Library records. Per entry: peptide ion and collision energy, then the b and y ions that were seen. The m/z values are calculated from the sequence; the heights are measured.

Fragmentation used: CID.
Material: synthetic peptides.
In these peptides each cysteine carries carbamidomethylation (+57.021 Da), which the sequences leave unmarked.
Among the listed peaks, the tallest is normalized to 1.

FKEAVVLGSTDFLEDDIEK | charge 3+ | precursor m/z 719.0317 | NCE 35
203.110|0.001 <b3 2+>
276.155|0.083 <y2>
276.171|0.083 <b2>
288.163|0.004 <b5 2+>
310.150|0.002 <y5 2+>
337.697|0.004 <b6 2+>
374.672|0.007 <y6 2+>
389.239|0.048 <y3>
394.239|0.053 <b7 2+>
405.213|0.017 <b3>
422.750|0.037 <b8 2+>
431.214|0.047 <y7 2+>
466.266|0.017 <b9 2+>
476.250|0.051 <b4>
504.266|0.171 <y4>
504.748|0.171 <y8 2+>
516.790|0.034 <b10 2+>
562.261|0.038 <y9 2+>
574.303|0.289 <b11 2+>
575.319|0.350 <b5>
612.785|0.086 <y10 2+>
619.293|0.391 <y5>
647.838|0.105 <b12 2+>
656.301|0.121 <y11 2+>
674.387|0.396 <b6>
684.812|0.239 <y12 2+>
704.380|0.175 <b13 2+>
741.354|0.303 <y13 2+>
748.336|1.000 <y6>
768.901|0.066 <b14 2+>
787.471|0.349 <b7>
790.888|0.247 <y14 2+>
826.414|0.118 <b15 2+>
840.422|0.036 <y15 2+>
844.493|0.136 <b8>
861.420|0.642 <y7>
875.941|0.025 <y16 2+>
883.928|0.073 <b16 2+>
931.525|0.112 <b9>
940.462|0.118 <y17 2+>
940.470|0.118 <b17 2+>
1004.991|0.203 <b18 2+>
1008.488|0.303 <y8>
1032.572|0.036 <b10>
1123.515|0.255 <y9>
1147.599|0.094 <b11>
1224.563|0.057 <y10>
1294.668|0.049 <b12>
1311.595|0.029 <y11>
1368.617|0.070 <y12>
1407.752|0.007 <b13>
1481.701|0.003 <y13>
1536.794|0.001 <b14>

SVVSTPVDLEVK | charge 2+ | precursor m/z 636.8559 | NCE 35
187.108|0.059 <b2>
246.181|0.023 <y2>
286.176|0.191 <b3>
351.705|0.001 <y6 2+>
373.208|0.044 <b4>
375.224|0.034 <y3>
400.232|0.007 <y7 2+>
450.755|0.022 <y8 2+>
474.256|0.088 <b5>
488.308|0.016 <y4>
494.271|0.006 <y9 2+>
543.806|0.375 <y10 2+>
571.309|0.015 <b6>
593.340|0.008 <y11 2+>
603.335|0.034 <y5>
670.377|0.008 <b7>
702.403|0.010 <y6>
785.404|0.025 <b8>
799.456|1.000 <y7>
898.488|0.024 <b9>
900.504|0.179 <y8>
987.536|0.478 <y9>
1027.531|0.023 <b10>
1086.604|0.348 <y10>
1126.599|0.020 <b11>

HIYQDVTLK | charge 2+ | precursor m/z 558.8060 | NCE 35
251.150|0.334 <b2>
260.197|0.033 <y2>
271.640|0.001 <b4 2+>
288.174|0.001 <y5 2+>
329.153|0.002 <b5 2+>
352.203|0.001 <y6 2+>
361.245|0.047 <y3>
378.687|0.004 <b6 2+>
414.214|0.025 <b3>
429.211|0.039 <b7 2+>
433.735|0.004 <y7 2+>
460.313|0.208 <y4>
490.277|0.006 <y8 2+>
542.272|0.031 <b4>
575.340|0.031 <y5>
657.299|0.181 <b5>
703.398|0.077 <y6>
756.367|0.048 <b6>
857.415|0.050 <b7>
866.462|1.000 <y7>
970.499|0.062 <b8>
979.546|0.176 <y8>

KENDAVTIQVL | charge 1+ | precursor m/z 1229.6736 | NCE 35
359.229|0.011 <y3>
372.188|0.006 <b3>
472.313|0.011 <y4>
487.215|0.069 <b4>
558.252|0.044 <b5>
573.361|0.005 <y5>
657.320|0.329 <b6>
672.429|0.003 <y6>
743.466|0.034 <y7>
758.368|0.122 <b7>
858.493|0.004 <y8>
871.452|0.698 <b8>
972.536|0.009 <y9>
999.511|0.359 <b9>
1098.579|1.000 <b10>
1101.579|0.006 <y10>

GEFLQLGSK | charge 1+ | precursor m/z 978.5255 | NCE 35
291.166|0.331 <y3>
334.140|0.709 <b3>
404.250|0.945 <y4>
447.224|0.446 <b4>
532.309|0.613 <y5>
575.282|0.590 <b5>
645.393|0.224 <y6>
688.366|1.000 <b6>
792.461|0.295 <y7>
832.420|0.361 <b8>
921.504|0.645 <y8>

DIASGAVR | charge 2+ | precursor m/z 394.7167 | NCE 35
175.119|0.015 <y1>
229.118|0.429 <b2>
245.143|0.001 <y5 2+>
274.187|0.020 <y2>
280.661|0.009 <y6 2+>
300.155|0.162 <b3>
337.203|0.006 <y7 2+>
345.224|0.015 <y3>
387.187|0.076 <b4>
402.246|0.105 <y4>
444.209|0.010 <b5>
489.278|0.229 <y5>
515.246|0.011 <b6>
560.315|1.000 <y6>
614.314|0.014 <b7>

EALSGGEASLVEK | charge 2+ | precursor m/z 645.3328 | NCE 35
201.087|0.085 <b2>
276.155|0.184 <y2>
314.171|0.086 <b3>
375.224|0.171 <y3>
388.213|0.001 <y7 2+>
401.203|0.083 <b4>
416.724|0.005 <y8 2+>
445.235|0.009 <y9 2+>
458.225|0.045 <b5>
488.308|0.135 <y4>
488.751|0.261 <y10 2+>
515.246|0.052 <b6>
545.293|0.556 <y11 2+>
575.340|0.388 <y5>
580.812|0.030 <y12 2+>
646.377|0.011 <y6>
715.326|0.074 <b8>
775.420|0.193 <y7>
802.358|0.043 <b9>
832.441|0.470 <y8>
889.463|1.000 <y9>
915.442|0.050 <b10>
976.495|0.960 <y10>
1014.510|0.116 <b11>
1089.579|0.138 <y11>
1143.553|0.064 <b12>
1160.616|0.002 <y12>

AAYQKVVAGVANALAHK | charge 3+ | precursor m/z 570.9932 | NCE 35
270.169|0.017 <y5 2+>
281.653|0.007 <b5 2+>
284.172|0.085 <y2>
306.145|0.049 <b3>
327.190|0.088 <y6 2+>
331.187|0.028 <b6 2+>
355.209|0.135 <y3>
362.709|0.280 <y7 2+>
412.243|0.116 <y8 2+>
416.240|0.030 <b8 2+>
434.203|0.079 <b4>
440.754|0.311 <y9 2+>
444.751|0.224 <b9 2+>
468.293|0.282 <y4>
476.272|0.255 <y10 2+>
494.285|0.143 <b10 2+>
525.806|0.079 <y11 2+>
529.803|0.109 <b11 2+>
539.330|0.360 <y5>
575.341|0.058 <y12 2+>
586.825|0.082 <b12 2+>
622.343|0.314 <b13 2+>
639.388|0.482 <y13 2+>
653.373|0.723 <y6>
661.367|0.209 <b6>
678.885|0.071 <b14 2+>
703.417|0.352 <y14 2+>
714.404|0.056 <b15 2+>
724.410|1.000 <y7>
760.435|0.242 <b7>
782.933|0.357 <b16 2+>
784.949|0.894 <y15 2+>
820.468|0.096 <y16 2+>
823.478|0.101 <y8>
831.472|0.196 <b8>
880.500|0.262 <y9>
888.494|0.553 <b9>
951.537|0.144 <y10>
987.562|0.181 <b10>
1050.605|0.035 <y11>
1058.599|0.047 <b11>
1149.674|0.016 <y12>
1172.642|0.002 <b12>
1243.679|0.007 <b13>
1277.769|0.003 <y13>
1356.763|0.006 <b14>
1427.801|0.010 <b15>

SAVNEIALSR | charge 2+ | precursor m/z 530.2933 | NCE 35
159.076|0.054 <b2>
175.119|0.094 <y1>
258.145|0.143 <b3>
262.151|0.639 <y2>
280.182|0.004 <y5 2+>
372.188|0.084 <b4>
375.235|0.520 <y3>
401.725|0.063 <y7 2+>
446.272|1.000 <y4>
451.259|0.795 <y8 2+>
486.777|0.060 <y9 2+>
501.230|0.322 <b5>
559.356|0.699 <y5>
614.314|0.326 <b6>
685.352|0.244 <b7>
688.399|0.367 <y6>
798.436|0.460 <b8>
802.442|0.972 <y7>
885.468|0.174 <b9>
901.510|0.237 <y8>
972.547|0.004 <y9>

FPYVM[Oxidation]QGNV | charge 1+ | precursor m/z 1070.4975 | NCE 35
408.192|0.082 <b3>
417.209|0.085 <y4>
507.260|0.396 <b4>
564.245|0.462 <y5>
654.296|0.471 <b5>
663.313|0.260 <y6>
782.354|0.551 <b6>
826.376|0.157 <y7>
839.376|0.273 <b7>
923.429|0.232 <y8>
953.419|1.000 <b8>

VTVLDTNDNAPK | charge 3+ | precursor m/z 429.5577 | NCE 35
147.113|0.084 <y1>
158.105|0.016 <y3 2+>
201.123|1.000 <b2>
215.126|0.039 <y4 2+>
244.166|0.483 <y2>
272.640|0.069 <y5 2+>
300.192|0.098 <b3>
315.203|0.295 <y3>
329.661|0.053 <y6 2+>
380.185|0.035 <y7 2+>
413.276|0.263 <b4>
429.246|0.201 <y4>
437.699|0.014 <y8 2+>
494.241|0.071 <y9 2+>
528.303|0.047 <b5>
543.775|0.140 <y10 2+>
544.273|0.522 <y5>
629.350|0.011 <b6>
658.315|0.030 <y6>
743.393|0.009 <b7>
759.363|0.007 <y7>
858.420|0.032 <b8>
874.390|0.003 <y8>
972.463|0.002 <b9>
987.474|0.001 <y9>
1043.500|0.001 <b10>